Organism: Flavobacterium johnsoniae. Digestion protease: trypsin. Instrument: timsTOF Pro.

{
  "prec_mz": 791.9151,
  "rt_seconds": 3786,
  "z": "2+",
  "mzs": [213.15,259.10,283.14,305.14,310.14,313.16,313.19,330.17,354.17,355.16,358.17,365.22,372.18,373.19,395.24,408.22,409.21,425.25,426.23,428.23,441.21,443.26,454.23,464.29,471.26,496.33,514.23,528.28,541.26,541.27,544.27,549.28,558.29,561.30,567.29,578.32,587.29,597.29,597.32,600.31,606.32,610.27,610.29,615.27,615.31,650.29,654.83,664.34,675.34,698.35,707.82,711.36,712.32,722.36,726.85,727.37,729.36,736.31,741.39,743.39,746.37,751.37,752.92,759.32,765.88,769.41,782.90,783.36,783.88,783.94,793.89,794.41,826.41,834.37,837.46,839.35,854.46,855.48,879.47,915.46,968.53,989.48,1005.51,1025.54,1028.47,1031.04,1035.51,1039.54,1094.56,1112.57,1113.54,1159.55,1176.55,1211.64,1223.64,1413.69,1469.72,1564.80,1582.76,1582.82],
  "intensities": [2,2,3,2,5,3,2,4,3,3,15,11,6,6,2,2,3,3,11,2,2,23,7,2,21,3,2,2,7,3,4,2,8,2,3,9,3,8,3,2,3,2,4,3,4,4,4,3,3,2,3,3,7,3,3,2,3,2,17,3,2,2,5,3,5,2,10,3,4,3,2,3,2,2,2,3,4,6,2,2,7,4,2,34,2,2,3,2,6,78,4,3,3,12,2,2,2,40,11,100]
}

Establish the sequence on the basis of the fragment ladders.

Precursor at m/z 791.9151 and 2+, hence neutral mass 1581.816 Da.

From the C-terminus, the y series, with water plus one proton (19.018) as its origin:
y 365.22: +346.20 = a stretch of undetermined residues
y 464.29: +99.07 = V
y 578.32: +114.03 = N
y 741.39: +163.07 = Y
y 854.46: +113.07 = L/I
y 1025.54: +171.08 = a gap that fits G + N (order open)
y 1112.57: +87.03 = S
y 1211.64: +99.07 = V
y 1469.72: +258.08 = a gap consistent with E + E
Last y -> MH+ (whole peptide): 113.10 = L/I

b ladder, read from the N-terminal end, beginning with a proton (1.007):
b 372.18: +371.17 = a stretch of undetermined residues
b 471.26: +99.08 = V
b 558.29: +87.03 = S
b 615.31: +57.02 = G
b 729.36: +114.05 = N
b 1005.51: +276.15 = a gap that fits L/I + Y (order open)

Reading, N- to C-terminus: L[gap 258.08]VSGNLYNV[gap 346.20] (unresolved stretches are given as masses). L stands for leucine or isoleucine, which have the same mass.

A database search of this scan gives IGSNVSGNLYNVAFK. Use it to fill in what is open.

- GSN: calculated 258.096, observed 258.08
- AFK: calculated 346.200, observed 346.20
Calculated mass 1581.815 Da; observed 1581.816 Da.

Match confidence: almost certain, 99%
Fragment matches:
259.10: internal GSN
354.17: b4-H2O+
355.16: b4-NH3+
358.17: internal GSNV
365.22: y3+
372.18: b4+
443.26: a5+
454.23: b5-NH3+
464.29: y4+
471.26: b5+
541.26: b6-NH3+
558.29: b6+
561.30: y5-NH3+
578.32: y5+
597.29: b7-H2O+
597.32: y11-H2O++
606.32: y11++
615.31: b7+
654.83: y12-NH3++
698.35: y13-NH3++
712.32: b8-NH3+
726.85: y14-NH3++
729.36: b8+
741.39: y6+
782.90: prec-H2O++
837.46: y7-NH3+
854.46: y7+
968.53: y8+
1005.51: b10+
1025.54: y9+
1094.56: y10-H2O+
1112.57: y10+
1211.64: y11+
1469.72: y14+
1582.82: prec+